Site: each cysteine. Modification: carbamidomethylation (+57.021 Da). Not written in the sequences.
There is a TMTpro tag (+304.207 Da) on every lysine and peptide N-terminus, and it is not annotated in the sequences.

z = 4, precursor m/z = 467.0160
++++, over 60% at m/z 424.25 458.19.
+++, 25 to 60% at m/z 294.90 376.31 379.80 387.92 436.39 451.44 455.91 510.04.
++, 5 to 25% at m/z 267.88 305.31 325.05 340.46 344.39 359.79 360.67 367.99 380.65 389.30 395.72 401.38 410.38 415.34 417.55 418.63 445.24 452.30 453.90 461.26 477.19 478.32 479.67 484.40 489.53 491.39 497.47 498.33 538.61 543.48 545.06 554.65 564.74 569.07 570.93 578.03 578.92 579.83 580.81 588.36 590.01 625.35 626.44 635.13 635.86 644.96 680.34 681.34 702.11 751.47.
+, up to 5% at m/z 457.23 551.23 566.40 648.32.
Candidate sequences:
* ASDET[-18.0106]GFIAVHK - likely
* ASDE[-18.0106]TGFIAVHK - long shot
* AS[-18.0106]DETGFIAVHK - long shot
* ASD[-18.0106]ETGFIAVHK - long shot
These differ only in where the modification sits.
Taxon: Mus musculus
Peaks accounted for for the leading candidate:
mz,ion
294.90,y2^2+
376.31,b1
379.80,y4^2+
424.25,b6^2+
436.39,y5^2+
445.24,b2-H2O
451.44,y1
510.04,y6^2+
538.61,y7^2+
554.65,b8^2+
588.36,y2
590.01,b9^2+
702.11,y10^2+

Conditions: The sample material stems from Mus musculus. Recorded for this sample: material: liver; mixed channels: liver from 8 mouse strains (129S1/SvImJ, A/J, C57BL/6J, CAST/EiJ, NOD/ShiLtJ, NZO/HlLtJ, PWK/PhJ, WSB/EiJ). Digestion was done with trypsin. Tandem mass spectra were obtained on Orbitrap Eclipse by means of CID fragmentation. MS2 resolution: low (0.5 m/z tolerance).